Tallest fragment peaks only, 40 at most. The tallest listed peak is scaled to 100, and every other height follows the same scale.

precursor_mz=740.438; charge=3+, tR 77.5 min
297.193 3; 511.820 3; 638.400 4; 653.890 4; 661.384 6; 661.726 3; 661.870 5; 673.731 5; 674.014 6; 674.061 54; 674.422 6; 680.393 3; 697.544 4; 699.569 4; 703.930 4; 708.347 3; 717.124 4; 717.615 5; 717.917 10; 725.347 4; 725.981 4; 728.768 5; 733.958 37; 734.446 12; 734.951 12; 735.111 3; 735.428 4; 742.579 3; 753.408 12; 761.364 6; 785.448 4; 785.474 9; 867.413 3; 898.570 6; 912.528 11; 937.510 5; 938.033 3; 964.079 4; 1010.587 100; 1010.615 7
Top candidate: AKPVLEDLRQ[Deamidated]GLLPVLESLK, 0.85; or another sequence or form, 0.15
Modified residues: deamidation on Q10
Protein match: Apolipoprotein A-I (APOA1, P15497)
Residues: 229-248
Stretches of unproven order: A1-K2, L5-D7, L8-L12, P14-K20
Matched peaks:
297.193 3 <b3>; 511.820 3 <unassigned>; 638.400 4 <unassigned>; 653.890 4 <unassigned>; 661.384 6 <b12 2+>; 661.726 3 <unassigned>; 661.870 5 <unassigned>; 673.731 5 <unassigned>; 674.014 6 <unassigned>; 674.061 54 <y18 3+>; 674.422 6 <unassigned>; 680.393 3 <unassigned>; 697.544 4 <unassigned>; 699.569 4 <unassigned>; 703.930 4 <unassigned>; 708.347 3 <unassigned>; 717.124 4 <unassigned>; 717.615 5 <unassigned>; 717.917 10 <b13 2+>; 725.347 4 <unassigned>; 725.981 4 <unassigned>; 728.768 5 <unassigned>; 733.958 37 <y13 2+>; 734.446 12 <precursor-H2O 3+>; 734.951 12 <unassigned>; 735.111 3 <unassigned>; 735.428 4 <unassigned>; 742.579 3 <unassigned>; 753.408 12 <b7>; 761.364 6 <unassigned>; 785.448 4 <unassigned>; 785.474 9 <y7>; 867.413 3 <unassigned>; 898.570 6 <y8>; 912.528 11 <y16 2+>; 937.510 5 <unassigned>; 938.033 3 <unassigned>; 964.079 4 <unassigned>; 1010.587 100 <y18 2+>; 1010.615 7 <unassigned>

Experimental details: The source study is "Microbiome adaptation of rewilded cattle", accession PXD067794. Source organism: Bos taurus. The sample: material: feces; setting: rewilded free-ranging herd, forest and coastal foraging; extract: microbial cell protein, in-gel tryptic digest. Protein cleavage by trypsin. The mass spectrometer used for acquisition was timsTOF Pro.